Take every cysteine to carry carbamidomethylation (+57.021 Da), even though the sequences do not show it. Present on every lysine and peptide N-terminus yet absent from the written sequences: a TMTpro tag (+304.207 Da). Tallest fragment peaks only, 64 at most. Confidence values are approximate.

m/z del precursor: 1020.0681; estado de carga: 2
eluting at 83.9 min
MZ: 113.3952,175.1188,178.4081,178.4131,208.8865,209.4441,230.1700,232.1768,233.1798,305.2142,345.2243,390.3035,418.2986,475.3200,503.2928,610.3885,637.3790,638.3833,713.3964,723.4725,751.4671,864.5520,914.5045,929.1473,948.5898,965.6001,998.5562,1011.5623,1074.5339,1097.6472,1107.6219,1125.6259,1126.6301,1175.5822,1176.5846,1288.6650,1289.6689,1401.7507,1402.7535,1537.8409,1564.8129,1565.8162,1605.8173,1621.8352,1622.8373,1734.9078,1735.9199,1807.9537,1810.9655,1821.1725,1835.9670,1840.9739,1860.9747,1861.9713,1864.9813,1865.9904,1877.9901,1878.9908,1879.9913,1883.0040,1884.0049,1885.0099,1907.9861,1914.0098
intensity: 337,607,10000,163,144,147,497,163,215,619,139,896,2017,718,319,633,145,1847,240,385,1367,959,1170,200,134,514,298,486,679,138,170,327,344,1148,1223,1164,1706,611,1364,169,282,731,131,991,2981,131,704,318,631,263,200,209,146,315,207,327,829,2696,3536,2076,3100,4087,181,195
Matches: {"LGYILTCPSNLGTGLR": 0.99}
Monoisotopic mass: 2038.1206 Da
Error: +0.5 ppm
Explained intensity: 36%
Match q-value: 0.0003
Residues the ladder does not order: P8-L11, G12-T13, G14-L15
Annotated peaks: 175.1188 y1 +R, 345.2243 y3 +GL, 503.2928 y5 +GT, 914.5045 y9, 1074.5339 y10 +C, 1175.5822 y11 +T, 1288.6650 y12 +L, 1401.7507 y13 +I, 1564.8129 y14 +Y, 1621.8352 y15 +G, 418.2986 b1 +L, 475.3200 b2 +G, 638.3833 b3 +Y, 751.4671 b4 +I, 864.5520 b5 +L, 965.6001 b6 +T, 1125.6259 b7 +C, 713.3964 y7-NH3, 1107.6219 b7-H2O, 1734.9078 b14-NH3, 390.3035 a1, 610.3885 a3, 723.4725 a4, 1011.5623 p-NH3²⁺, 305.2142 intact tag, 1126.6301 b7+i, 1176.5846 y11+i, 1289.6689 y12+i

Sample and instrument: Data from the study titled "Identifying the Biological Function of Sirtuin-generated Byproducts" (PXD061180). In terms of species, the sample is from Homo sapiens. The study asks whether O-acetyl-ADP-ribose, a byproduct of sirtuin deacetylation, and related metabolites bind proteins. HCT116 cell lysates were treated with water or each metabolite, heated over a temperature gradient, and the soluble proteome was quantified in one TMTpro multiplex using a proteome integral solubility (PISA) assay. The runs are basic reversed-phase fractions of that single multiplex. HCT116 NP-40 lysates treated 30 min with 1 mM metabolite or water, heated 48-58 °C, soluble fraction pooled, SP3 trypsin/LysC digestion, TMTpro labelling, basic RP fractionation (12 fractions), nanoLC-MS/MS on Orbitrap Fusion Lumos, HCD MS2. The digestion used trypsin. How were the spectra acquired? On Orbitrap Fusion Lumos, using HCD.